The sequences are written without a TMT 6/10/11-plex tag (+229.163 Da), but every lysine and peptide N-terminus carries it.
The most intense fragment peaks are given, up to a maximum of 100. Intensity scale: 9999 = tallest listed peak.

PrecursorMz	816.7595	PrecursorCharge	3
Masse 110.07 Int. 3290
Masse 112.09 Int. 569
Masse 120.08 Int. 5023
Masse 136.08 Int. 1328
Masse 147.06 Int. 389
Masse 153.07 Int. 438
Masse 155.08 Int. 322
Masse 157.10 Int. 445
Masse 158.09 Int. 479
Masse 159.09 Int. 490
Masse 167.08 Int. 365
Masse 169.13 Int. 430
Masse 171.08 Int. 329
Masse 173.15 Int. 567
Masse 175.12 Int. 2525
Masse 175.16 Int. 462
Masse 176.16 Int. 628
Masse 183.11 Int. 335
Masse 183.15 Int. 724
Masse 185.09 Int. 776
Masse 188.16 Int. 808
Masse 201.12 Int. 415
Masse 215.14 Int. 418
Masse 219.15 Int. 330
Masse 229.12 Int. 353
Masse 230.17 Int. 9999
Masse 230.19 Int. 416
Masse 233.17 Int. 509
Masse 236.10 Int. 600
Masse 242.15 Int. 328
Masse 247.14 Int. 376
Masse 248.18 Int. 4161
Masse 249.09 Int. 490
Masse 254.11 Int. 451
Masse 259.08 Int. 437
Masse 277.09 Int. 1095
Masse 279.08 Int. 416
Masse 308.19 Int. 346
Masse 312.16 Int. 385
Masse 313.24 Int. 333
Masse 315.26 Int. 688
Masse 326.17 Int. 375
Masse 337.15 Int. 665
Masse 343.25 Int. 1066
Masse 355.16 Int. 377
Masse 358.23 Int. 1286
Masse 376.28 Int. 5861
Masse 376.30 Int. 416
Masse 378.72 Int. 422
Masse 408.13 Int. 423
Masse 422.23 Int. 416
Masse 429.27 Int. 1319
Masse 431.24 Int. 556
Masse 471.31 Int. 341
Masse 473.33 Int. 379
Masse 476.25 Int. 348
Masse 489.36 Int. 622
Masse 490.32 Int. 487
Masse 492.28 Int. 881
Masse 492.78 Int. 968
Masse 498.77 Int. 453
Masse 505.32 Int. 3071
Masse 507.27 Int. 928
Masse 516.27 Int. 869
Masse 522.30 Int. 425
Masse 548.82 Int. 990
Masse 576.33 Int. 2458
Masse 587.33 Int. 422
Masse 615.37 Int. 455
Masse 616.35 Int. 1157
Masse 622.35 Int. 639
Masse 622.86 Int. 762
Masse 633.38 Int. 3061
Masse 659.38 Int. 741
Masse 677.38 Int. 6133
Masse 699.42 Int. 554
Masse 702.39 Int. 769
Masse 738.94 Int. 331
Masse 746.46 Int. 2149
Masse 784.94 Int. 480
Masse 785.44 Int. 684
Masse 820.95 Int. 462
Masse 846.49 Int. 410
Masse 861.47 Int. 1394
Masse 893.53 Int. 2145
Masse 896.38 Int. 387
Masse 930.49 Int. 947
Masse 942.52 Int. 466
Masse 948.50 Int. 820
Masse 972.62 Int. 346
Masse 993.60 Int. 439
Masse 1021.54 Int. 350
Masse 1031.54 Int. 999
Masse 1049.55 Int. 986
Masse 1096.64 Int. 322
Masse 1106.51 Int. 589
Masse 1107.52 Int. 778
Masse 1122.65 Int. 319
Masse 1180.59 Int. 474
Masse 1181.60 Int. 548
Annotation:
y1: 376.28
y2: 505.32
y3: 633.38
y4: 746.46
y5: 893.53
b1: 358.23
b2: 429.27
b3: 576.33
b4: 677.38
b6: 861.47
b7: 948.50
b8: 1049.55
b9: 1180.59
y3-H2O: 615.37
y3-NH3: 616.35
y3-H2O^2: 308.19
b4-H2O: 659.38
b7-H2O: 930.49
b8-H2O: 1031.54
int PS-CO: 157.10
int PS-H2O: 167.08
int PS: 185.09
int EV-CO: 201.12
int VF-CO: 219.15
int EV: 229.12
int LQ: 242.15
int VF: 247.14
int M[+15.9949]E-CO: 249.09
int M[+15.9949]E-H2O: 259.08
int M[+15.9949]E: 277.09
int MM[+15.9949]: 279.08
int MM[+15.9949]E: 408.13
immonium F: 120.08
whole tag: 230.17
b9 13C: 1181.60
Interpretation: QAFTPSSTMM[+15.9949]EVFLQEK, probability 85%; alternatively QAFTPSSTM[+15.9949]MEVFLQEK, probability 10%
Calculated monoisotopic mass: 2447.2482 Da; Precursor mass error: +3.5 ppm; Explained intensity: 57%; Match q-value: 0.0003; Source protein: Ubiquitin-associated protein 2-like (UBAP2L, Q14157); Precursor neutral mass: 2447.257 Da

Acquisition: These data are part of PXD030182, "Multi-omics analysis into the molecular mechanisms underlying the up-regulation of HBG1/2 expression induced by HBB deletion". This sample is of Homo sapiens origin. Recorded for this sample: strain: HUDEP2; material: cells; mixed conditions: wild type and HBB knockout. Proteins were digested with trypsin. Fragmentation: HCD; instrument: LTQ Orbitrap.